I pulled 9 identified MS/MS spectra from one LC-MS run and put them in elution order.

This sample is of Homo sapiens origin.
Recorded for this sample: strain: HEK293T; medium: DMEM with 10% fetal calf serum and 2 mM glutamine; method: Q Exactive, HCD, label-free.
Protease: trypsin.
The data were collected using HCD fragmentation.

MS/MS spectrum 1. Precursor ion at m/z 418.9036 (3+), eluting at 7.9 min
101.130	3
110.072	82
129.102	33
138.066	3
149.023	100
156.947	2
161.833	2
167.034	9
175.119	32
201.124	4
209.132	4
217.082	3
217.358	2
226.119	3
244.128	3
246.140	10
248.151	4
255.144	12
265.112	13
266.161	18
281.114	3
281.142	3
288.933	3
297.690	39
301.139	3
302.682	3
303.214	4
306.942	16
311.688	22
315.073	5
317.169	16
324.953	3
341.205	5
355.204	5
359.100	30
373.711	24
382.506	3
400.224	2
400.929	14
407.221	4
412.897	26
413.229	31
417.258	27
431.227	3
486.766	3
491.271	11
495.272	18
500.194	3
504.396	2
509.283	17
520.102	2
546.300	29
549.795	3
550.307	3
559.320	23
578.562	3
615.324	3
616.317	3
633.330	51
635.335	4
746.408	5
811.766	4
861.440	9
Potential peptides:
* HKKDISQ[Deamidated]NKR: near certain, 99%
Elemental formula: C52H91N19O17; Calculated mass: 1253.6840 Da; Share of listed intensity explained: 60%; Backbone bonds with an ion: 9 of 9
Marked peaks: [(110.072, "imm(H)"), (633.330, "y5"), (175.119, "y1"), (413.229, "precursor-NH3 3+"), (546.300, "y4"), (417.258, "y3"), (412.897, "precursor-H2O 3+"), (373.711, "y6 2+"), (559.320, "y9 2+"), (311.688, "b5 2+"), (266.161, "b2"), (495.272, "y8 2+"), (509.283, "b4"), (317.169, "y5 2+"), (255.144, "b4 2+"), (491.271, "b4-H2O"), (246.140, "b4-H2O 2+"), (861.440, "y7"), (355.204, "b6 2+"), (746.408, "y6"), (303.214, "y2"), (248.151, "b2-H2O"), (209.132, "y3 2+"), (201.124, "int. IS"), (615.324, "y5-H2O"), (486.766, "y8-NH3 2+"), (217.082, "int. SQ[Deamidated]"), (431.227, "y7 2+"), (302.682, "b5-H2O 2+"), (244.128, "int. KD")]

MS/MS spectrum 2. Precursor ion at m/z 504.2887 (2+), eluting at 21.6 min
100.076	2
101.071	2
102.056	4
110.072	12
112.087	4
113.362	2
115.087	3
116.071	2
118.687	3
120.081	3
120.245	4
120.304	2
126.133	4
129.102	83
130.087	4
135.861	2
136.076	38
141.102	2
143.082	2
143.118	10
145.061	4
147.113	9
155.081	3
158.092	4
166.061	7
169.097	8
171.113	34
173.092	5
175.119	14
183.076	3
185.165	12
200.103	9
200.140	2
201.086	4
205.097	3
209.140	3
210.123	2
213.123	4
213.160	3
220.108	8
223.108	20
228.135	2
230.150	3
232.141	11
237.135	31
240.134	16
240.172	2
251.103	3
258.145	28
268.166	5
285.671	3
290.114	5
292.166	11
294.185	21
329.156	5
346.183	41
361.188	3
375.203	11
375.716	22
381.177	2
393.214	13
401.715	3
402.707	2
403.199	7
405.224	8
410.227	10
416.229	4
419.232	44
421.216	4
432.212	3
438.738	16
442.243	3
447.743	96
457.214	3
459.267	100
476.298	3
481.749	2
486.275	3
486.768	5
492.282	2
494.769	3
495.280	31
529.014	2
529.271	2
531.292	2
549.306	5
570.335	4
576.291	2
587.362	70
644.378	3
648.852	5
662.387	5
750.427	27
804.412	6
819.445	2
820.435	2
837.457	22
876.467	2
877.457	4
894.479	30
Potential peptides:
* LGSYKINGR: very likely, 90%
Elemental formula: C44H74N14O13; Calculated mass: 1006.5560 Da; Share of listed intensity explained: 69%; Backbone bonds with an ion: 8 of 8
Marked peaks: [(459.267, "y4"), (447.743, "y8 2+"), (587.362, "y5"), (419.232, "y7 2+"), (346.183, "y3"), (136.076, "imm(Y)"), (171.113, "b2"), (495.280, "precursor-H2O 2+"), (894.479, "y8"), (258.145, "b3"), (750.427, "y6"), (837.457, "y7"), (375.716, "y6 2+"), (294.185, "y5 2+"), (223.108, "int. SY-CO"), (240.134, "b3-H2O"), (438.738, "y8-H2O 2+"), (175.119, "y1"), (292.166, "int. YK"), (232.141, "y2"), (410.227, "y7-H2O 2+"), (143.118, "a2"), (403.199, "b4-H2O"), (549.306, "b5"), (662.387, "b6"), (329.156, "y3-NH3"), (570.335, "y5-NH3"), (112.087, "imm(R-NH3)"), (145.061, "int. GS"), (877.457, "y8-NH3"), (158.092, "y1-NH3"), (644.378, "b6-H2O"), (230.150, "a3"), (251.103, "int. SY"), (285.671, "y5-NH3 2+"), (442.243, "y4-NH3"), (200.140, "int. IN-CO"), (531.292, "b5-H2O"), (876.467, "y8-H2O"), (492.282, "int. SYKI"), (820.435, "y7-NH3"), (228.135, "int. IN"), (819.445, "y7-H2O")]

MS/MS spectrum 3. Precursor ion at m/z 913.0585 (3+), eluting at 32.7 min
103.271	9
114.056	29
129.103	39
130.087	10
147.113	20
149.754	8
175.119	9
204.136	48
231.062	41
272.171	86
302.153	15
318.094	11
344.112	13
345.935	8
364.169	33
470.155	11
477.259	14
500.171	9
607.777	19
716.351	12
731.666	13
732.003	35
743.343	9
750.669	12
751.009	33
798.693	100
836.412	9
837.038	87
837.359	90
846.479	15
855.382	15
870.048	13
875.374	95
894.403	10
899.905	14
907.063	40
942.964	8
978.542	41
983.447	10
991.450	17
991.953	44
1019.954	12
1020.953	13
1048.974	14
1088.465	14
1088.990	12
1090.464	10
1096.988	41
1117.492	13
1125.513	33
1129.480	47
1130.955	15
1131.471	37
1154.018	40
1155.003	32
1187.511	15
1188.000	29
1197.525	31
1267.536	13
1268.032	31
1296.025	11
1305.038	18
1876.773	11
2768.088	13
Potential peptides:
* [Carbamyl]-ANDSGGPGGPSPSERDRQYC[Carbamidomethyl]ELC[Carbamidomethyl]GK: very likely, 90%
Elemental formula: C108H169N37O43S2; Calculated mass: 2736.1616 Da; Share of listed intensity explained: 40%; Backbone bonds with an ion: 11 of 24
Marked peaks: [(798.693, "y22 3+"), (837.038, "y23 3+"), (204.136, "y2"), (1096.988, "y19 2+"), (1154.018, "y21 2+"), (907.063, "precursor-H2O 3+"), (129.103, "y1-H2O"), (364.169, "y3"), (1125.513, "y20 2+"), (1268.032, "b23 2+ iso1"), (1197.525, "y22 2+"), (147.113, "y1"), (991.450, "y16 2+"), (1130.955, "b21 2+"), (1187.511, "b22 2+"), (1088.465, "y19-NH3 2+"), (1267.536, "b23 2+"), (1019.954, "y17 2+"), (1296.025, "b24 2+"), (470.155, "b5-H2O"), (130.087, "y1-NH3")]

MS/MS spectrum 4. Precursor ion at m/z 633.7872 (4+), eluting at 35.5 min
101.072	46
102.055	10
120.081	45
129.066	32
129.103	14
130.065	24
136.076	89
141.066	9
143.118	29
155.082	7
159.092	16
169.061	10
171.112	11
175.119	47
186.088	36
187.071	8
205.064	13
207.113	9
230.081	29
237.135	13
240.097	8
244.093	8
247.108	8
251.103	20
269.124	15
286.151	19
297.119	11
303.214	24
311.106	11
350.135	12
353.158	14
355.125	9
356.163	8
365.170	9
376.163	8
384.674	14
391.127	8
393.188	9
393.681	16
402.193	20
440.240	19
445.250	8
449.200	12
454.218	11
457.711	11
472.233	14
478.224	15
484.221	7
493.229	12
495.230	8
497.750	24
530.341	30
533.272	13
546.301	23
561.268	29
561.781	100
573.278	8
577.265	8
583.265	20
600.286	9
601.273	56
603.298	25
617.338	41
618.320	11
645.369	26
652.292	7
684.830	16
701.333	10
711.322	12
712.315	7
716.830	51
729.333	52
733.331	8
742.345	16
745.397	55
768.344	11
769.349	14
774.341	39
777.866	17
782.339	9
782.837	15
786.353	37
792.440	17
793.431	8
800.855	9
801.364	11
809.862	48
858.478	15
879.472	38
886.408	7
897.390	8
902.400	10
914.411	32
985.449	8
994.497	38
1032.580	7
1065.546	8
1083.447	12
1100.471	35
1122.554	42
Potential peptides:
* ERWEQGQADYM[Oxidation]GADSFDNIKR: near certain, 99%
Elemental formula: C107H158N32O38S; Calculated mass: 2531.1136 Da; Share of listed intensity explained: 71%; Backbone bonds with an ion: 17 of 20
Marked peaks: [(561.781, "y10 2+"), (136.076, "imm(Y)"), (601.273, "b4"), (729.333, "b5"), (716.830, "y12 2+"), (809.862, "y14 2+"), (175.119, "y1"), (101.072, "imm(Q)"), (120.081, "imm(F)"), (1122.554, "y10"), (774.341, "y13 2+"), (994.497, "y8"), (879.472, "y7"), (786.353, "b6"), (186.088, "int. QG"), (1100.471, "b9"), (129.066, "int. GA"), (914.411, "b7"), (530.341, "y4"), (645.369, "y5"), (497.750, "y8 2+"), (303.214, "y2"), (583.265, "b4-H2O"), (440.240, "y7 2+"), (286.151, "b2"), (792.440, "y6"), (777.866, "y14-CH4SO 2+"), (684.830, "y12-CH4SO 2+"), (159.092, "imm(W)"), (393.681, "b6 2+"), (742.345, "y13-CH4SO 2+"), (478.224, "y12 3+"), (269.124, "b2-NH3"), (384.674, "b6-H2O 2+"), (472.233, "b3"), (533.272, "y9 2+"), (205.064, "int. M[Oxidation]G"), (493.229, "b8 2+"), (1083.447, "b9-NH3"), (711.322, "b5-H2O"), (449.200, "b7-NH3 2+"), (350.135, "int. ADY"), (768.344, "b6-H2O"), (311.106, "int. YM[Oxidation]"), (454.218, "b3-H2O"), (457.711, "b7 2+"), (801.364, "y14-H2O 2+ iso1"), (902.400, "y16 2+"), (701.333, "a5"), (102.055, "a1"), (800.855, "y14-H2O 2+"), (600.286, "int. RWEQ"), (365.170, "b5 2+"), (897.390, "b7-NH3"), (244.093, "int. GAD"), (985.449, "b8"), (356.163, "b5-H2O 2+"), (391.127, "int. M[Oxidation]GAD"), (573.278, "a4"), (187.071, "int. AD"), (484.221, "b8-H2O 2+")]

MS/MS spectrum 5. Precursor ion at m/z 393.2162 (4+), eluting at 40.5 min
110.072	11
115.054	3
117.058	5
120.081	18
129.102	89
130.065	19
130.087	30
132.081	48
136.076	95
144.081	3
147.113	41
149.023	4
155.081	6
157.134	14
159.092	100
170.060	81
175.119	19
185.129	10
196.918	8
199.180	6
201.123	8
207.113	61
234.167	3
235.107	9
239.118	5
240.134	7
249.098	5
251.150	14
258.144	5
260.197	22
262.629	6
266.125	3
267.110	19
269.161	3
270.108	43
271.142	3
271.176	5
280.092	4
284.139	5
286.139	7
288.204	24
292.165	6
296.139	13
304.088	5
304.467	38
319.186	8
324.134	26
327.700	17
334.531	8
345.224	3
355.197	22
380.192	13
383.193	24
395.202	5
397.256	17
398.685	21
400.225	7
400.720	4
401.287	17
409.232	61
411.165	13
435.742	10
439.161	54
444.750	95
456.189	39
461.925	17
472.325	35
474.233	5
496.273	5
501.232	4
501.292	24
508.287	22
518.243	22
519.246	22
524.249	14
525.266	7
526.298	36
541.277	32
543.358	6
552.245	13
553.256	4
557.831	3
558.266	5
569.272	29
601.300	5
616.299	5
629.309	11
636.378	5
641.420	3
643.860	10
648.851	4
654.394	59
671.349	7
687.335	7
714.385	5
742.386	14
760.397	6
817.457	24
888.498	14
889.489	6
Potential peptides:
* WPGDILAYKEHLK: near certain, 99%
Elemental formula: C75H112N18O19; Calculated mass: 1568.8351 Da; Share of listed intensity explained: 63%; Backbone bonds with an ion: 11 of 12
Marked peaks: [(159.092, "imm(W)"), (444.750, "y7 2+"), (136.076, "imm(Y)"), (129.102, "y1-H2O"), (409.232, "y6 2+"), (207.113, "int. AY-CO"), (654.394, "y5"), (270.108, "int. PGD"), (147.113, "y1"), (456.189, "b4"), (526.298, "y4"), (541.277, "a5"), (130.087, "y1-NH3"), (569.272, "b5"), (383.193, "int. PGDI"), (501.292, "y8 2+"), (817.457, "y6"), (508.287, "y4-H2O"), (260.197, "y2"), (267.110, "int. EH"), (397.256, "y3"), (327.700, "y5 2+"), (461.925, "y12 3+"), (888.498, "y7"), (157.134, "int. LA-CO"), (251.150, "int. HL"), (380.192, "int. EHL"), (110.072, "imm(H)"), (435.742, "y7-H2O 2+"), (643.860, "y11 2+"), (185.129, "int. LA"), (235.107, "int. AY"), (334.531, "y8 3+"), (319.186, "y5-NH3 2+"), (400.225, "y6-H2O 2+"), (240.134, "int. KE-H2O"), (286.139, "int. GDI"), (292.165, "int. YK"), (155.081, "int. PG"), (395.202, "int. KEH"), (249.098, "int. EH-H2O"), (284.139, "b2"), (558.266, "int. YKEH"), (636.378, "y5-H2O"), (258.144, "int. KE"), (496.273, "int. PGDIL"), (400.720, "y6-NH3 2+"), (557.831, "y9 2+"), (266.125, "b2-H2O")]

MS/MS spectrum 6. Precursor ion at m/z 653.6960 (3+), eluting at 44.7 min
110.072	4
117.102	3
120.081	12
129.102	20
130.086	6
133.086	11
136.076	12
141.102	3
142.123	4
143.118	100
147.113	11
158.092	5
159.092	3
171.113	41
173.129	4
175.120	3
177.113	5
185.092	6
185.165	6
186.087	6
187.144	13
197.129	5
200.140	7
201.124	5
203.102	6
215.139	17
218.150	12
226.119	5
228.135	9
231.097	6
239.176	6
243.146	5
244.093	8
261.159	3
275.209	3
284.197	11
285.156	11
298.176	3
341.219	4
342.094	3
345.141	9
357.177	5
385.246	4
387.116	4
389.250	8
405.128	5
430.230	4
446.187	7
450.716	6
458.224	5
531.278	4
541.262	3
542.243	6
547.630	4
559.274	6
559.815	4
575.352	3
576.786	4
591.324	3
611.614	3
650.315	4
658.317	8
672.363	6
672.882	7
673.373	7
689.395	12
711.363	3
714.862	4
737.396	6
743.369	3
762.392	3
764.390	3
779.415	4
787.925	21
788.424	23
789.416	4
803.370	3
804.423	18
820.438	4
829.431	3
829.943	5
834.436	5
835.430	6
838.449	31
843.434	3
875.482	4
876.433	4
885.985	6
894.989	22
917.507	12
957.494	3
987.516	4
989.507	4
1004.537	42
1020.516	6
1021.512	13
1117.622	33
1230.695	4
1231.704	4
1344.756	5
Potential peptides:
* GILTTENILSIDNSVNKK: near certain, 99%
Elemental formula: C84H147N23O30; Calculated mass: 1958.0684 Da; Share of listed intensity explained: 67%; Backbone bonds with an ion: 14 of 17
Marked peaks: [(143.118, "a2"), (1004.537, "y9"), (171.113, "b2"), (1117.622, "y10"), (838.449, "y15 2+"), (788.424, "y14 2+ iso1"), (894.989, "y16 2+"), (787.925, "y14 2+"), (129.102, "y1-H2O"), (804.423, "y7"), (215.139, "int. LT"), (187.144, "int. LT-CO"), (689.395, "y6"), (917.507, "y8"), (147.113, "y1"), (284.197, "b3"), (345.141, "int. TEN"), (228.135, "int. NI"), (244.093, "int. EN"), (389.250, "y3"), (446.187, "int. TTEN"), (672.882, "y12 2+"), (200.140, "int. NI-CO"), (672.363, "y6-NH3"), (231.097, "int. TE"), (130.086, "y1-NH3"), (737.396, "y13 2+"), (203.102, "int. TT"), (185.092, "int. TT-H2O"), (885.985, "y16-H2O 2+"), (458.224, "int. TENI"), (357.177, "int. ENI"), (201.124, "int. LS"), (1344.756, "y12"), (197.129, "int. LT-H2O"), (243.146, "int. NK"), (779.415, "y14-NH3 2+"), (385.246, "b4"), (987.516, "y9-NH3"), (173.129, "int. LS-CO"), (341.219, "int. NIL"), (275.209, "y2"), (711.363, "b7-H2O"), (575.352, "y5")]

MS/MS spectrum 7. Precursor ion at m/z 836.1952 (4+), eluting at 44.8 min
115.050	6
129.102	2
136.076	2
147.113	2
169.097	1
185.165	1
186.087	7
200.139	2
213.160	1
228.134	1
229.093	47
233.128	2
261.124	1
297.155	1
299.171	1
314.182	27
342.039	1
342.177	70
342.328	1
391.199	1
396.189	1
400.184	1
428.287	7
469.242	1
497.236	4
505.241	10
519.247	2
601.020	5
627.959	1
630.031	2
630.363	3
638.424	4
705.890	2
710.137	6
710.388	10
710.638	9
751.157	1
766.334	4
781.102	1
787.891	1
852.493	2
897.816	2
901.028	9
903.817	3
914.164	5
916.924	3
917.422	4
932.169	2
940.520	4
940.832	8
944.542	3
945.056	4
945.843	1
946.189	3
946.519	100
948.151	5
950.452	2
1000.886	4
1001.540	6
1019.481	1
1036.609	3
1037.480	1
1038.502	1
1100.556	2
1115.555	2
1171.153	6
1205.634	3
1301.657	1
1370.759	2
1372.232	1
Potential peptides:
* [Carbamyl]-ANLYPPSNTPGDALSPGGGLRPNGQTKPLPALK: very likely, 90%
Elemental formula: C147H237N43O46; Calculated mass: 3340.7528 Da; Share of listed intensity explained: 76%; Backbone bonds with an ion: 13 of 32
Marked peaks: [(946.519, "y29 3+"), (342.177, "b3"), (229.093, "b2"), (314.182, "a3"), (505.241, "b4"), (901.028, "y18 2+"), (428.287, "y4"), (186.087, "int. GQ"), (1171.153, "y24 2+"), (115.050, "b1"), (601.020, "y18 3+"), (914.164, "y28 3+"), (497.236, "int. PPSNT"), (638.424, "y6"), (1036.609, "y21 2+"), (944.542, "y19 2+"), (630.363, "y19 3+ iso1"), (630.031, "y19 3+"), (136.076, "imm(Y)"), (129.102, "y1-H2O"), (200.139, "int. NL-CO"), (233.128, "int. YP-CO"), (147.113, "y1"), (852.493, "y17 2+"), (396.189, "int. PPSN"), (781.102, "y24 3+"), (261.124, "int. YP"), (400.184, "int. PSNT"), (169.097, "int. PA"), (228.134, "int. NL"), (391.199, "int. NLY")]

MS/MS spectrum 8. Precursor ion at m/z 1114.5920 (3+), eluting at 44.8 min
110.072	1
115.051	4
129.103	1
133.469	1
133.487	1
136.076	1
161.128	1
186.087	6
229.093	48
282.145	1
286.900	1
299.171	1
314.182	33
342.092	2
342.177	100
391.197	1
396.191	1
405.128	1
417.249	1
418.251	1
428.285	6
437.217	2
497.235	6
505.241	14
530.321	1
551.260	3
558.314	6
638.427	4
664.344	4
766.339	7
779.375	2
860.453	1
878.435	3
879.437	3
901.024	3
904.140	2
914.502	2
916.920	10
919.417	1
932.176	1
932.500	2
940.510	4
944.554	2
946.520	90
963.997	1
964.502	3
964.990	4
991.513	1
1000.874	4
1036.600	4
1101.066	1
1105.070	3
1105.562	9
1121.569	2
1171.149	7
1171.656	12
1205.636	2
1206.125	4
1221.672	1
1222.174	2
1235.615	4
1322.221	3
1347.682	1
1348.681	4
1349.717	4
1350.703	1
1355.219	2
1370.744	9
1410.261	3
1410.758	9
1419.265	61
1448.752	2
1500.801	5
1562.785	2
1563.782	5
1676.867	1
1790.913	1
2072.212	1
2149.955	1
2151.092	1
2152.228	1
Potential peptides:
* [Carbamyl]-ANLYPPSNTPGDALSPGGGLRPNGQTKPLPALK: very likely, 90%
Elemental formula: C147H237N43O46; Calculated mass: 3340.7528 Da; Share of listed intensity explained: 62%; Backbone bonds with an ion: 13 of 32
Marked peaks: [(342.177, "b3"), (1419.265, "y29 2+"), (229.093, "b2"), (314.182, "a3"), (505.241, "b4"), (1171.656, "y24 2+ iso1"), (1410.758, "y29-NH3 2+"), (1370.744, "y28 2+"), (1171.149, "y24 2+"), (497.235, "int. PPSNT"), (428.285, "y4"), (186.087, "int. GQ"), (1500.801, "y30 2+"), (1000.874, "y30 3+"), (115.051, "b1"), (638.427, "y6"), (1036.600, "y21 2+"), (901.024, "y18 2+"), (1322.221, "y27 2+"), (1410.261, "y29-H2O 2+"), (1222.174, "y25 2+ iso1"), (1448.752, "b29-H2O 2+"), (944.554, "y19 2+"), (396.191, "int. PPSN"), (136.076, "imm(Y)"), (2072.212, "y21"), (1221.672, "y25 2+"), (391.197, "int. NLY"), (282.145, "int. PPS"), (129.103, "y1-H2O")]

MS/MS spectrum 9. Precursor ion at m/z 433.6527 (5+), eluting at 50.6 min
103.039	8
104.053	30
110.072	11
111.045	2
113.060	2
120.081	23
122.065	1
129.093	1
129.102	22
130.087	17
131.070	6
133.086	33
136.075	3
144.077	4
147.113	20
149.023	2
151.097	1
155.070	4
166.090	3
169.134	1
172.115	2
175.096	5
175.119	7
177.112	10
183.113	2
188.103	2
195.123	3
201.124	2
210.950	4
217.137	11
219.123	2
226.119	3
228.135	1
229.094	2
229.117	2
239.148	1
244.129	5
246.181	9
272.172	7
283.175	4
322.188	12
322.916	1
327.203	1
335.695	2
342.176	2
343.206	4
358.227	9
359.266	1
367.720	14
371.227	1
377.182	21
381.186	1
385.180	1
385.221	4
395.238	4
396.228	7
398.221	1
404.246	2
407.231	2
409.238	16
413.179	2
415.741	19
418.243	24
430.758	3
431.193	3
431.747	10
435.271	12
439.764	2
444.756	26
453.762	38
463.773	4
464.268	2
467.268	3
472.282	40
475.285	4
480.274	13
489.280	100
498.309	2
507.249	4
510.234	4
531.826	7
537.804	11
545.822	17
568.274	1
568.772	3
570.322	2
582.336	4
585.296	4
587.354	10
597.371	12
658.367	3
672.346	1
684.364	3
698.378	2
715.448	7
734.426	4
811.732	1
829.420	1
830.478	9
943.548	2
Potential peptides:
* RLDLVHTAALMLDKNNLVK: near certain, 99%
Elemental formula: C95H166N28O27S; Calculated mass: 2163.2198 Da; Share of listed intensity explained: 63%; Backbone bonds with an ion: 15 of 18
Marked peaks: [(489.280, "b9 2+"), (472.282, "y8 2+"), (453.762, "b8 2+"), (104.053, "imm(M)"), (444.756, "b8-H2O 2+"), (418.243, "b7 2+"), (129.102, "y1-H2O"), (147.113, "y1"), (415.741, "y7 2+"), (545.822, "b10 2+"), (130.087, "y1-NH3"), (409.238, "b7-H2O 2+"), (367.720, "b6 2+"), (480.274, "b9-H2O 2+"), (597.371, "b5"), (110.072, "imm(H)"), (537.804, "y9 2+"), (587.354, "y5"), (246.181, "y2"), (830.478, "y7"), (358.227, "y6 2+"), (715.448, "y6"), (244.129, "int. DK"), (385.221, "b3"), (463.773, "y8-NH3 2+"), (734.426, "b6"), (498.309, "b4"), (201.124, "int. LD-CO"), (342.176, "int. NNL"), (229.094, "int. NN"), (407.231, "y7-NH3 2+"), (570.322, "y5-NH3"), (229.117, "int. LD"), (327.203, "int. NLV"), (359.266, "y3"), (381.186, "int. HTAA"), (228.135, "int. NL")]